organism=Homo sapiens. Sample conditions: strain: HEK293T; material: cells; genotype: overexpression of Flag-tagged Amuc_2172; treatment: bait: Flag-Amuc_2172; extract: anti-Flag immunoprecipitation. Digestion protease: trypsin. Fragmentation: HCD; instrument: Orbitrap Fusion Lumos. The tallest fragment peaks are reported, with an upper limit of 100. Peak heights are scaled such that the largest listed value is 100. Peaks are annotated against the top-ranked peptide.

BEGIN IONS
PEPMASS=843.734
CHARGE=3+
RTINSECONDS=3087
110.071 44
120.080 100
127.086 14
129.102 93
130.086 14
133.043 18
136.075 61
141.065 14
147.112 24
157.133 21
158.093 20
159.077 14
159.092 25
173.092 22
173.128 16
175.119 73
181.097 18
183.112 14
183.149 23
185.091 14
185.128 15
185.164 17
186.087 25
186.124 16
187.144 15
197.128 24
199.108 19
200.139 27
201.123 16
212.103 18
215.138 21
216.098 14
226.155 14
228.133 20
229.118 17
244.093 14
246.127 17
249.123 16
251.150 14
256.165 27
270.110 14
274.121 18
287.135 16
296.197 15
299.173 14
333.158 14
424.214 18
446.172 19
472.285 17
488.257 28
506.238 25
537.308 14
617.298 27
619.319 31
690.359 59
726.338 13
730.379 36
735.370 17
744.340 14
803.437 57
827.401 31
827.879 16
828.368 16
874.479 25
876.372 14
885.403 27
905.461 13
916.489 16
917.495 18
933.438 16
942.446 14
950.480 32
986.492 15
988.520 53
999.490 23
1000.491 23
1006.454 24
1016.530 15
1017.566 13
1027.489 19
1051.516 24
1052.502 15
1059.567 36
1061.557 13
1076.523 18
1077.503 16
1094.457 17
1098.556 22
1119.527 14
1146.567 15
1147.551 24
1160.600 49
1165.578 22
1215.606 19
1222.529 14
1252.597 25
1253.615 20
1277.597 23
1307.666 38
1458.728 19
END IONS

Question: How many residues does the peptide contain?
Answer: Residue count: 22.

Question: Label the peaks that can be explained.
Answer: 175.119 [y_1 +R], 506.238 [y_4 +AME], 619.319 [y_5 +L], 690.359 [y_6 +A], 803.437 [y_7 +L], 874.479 [y_8 +A], 988.520 [y_9 +N], 1059.567 [y_10 +A], 1160.600 [y_11 +T], 1307.666 [y_12 +F], 1098.556 [y_19^2+], 1094.457 [b_9], 1222.529 [b_10 +Q], 828.368 [b_14^2+], 158.093 [y_1-17], 287.135 [y_2-17], 270.110 [b_3-64], 159.077 [a_2], 256.165 [ALA internal], 299.173 [NAL internal], 120.080 [F immonium], 133.043 [C(cam) immonium]

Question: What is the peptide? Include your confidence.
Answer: EGM(+15.99)TKEEC(+57.02)LQFTANALALAMER
ID confidence: 0.99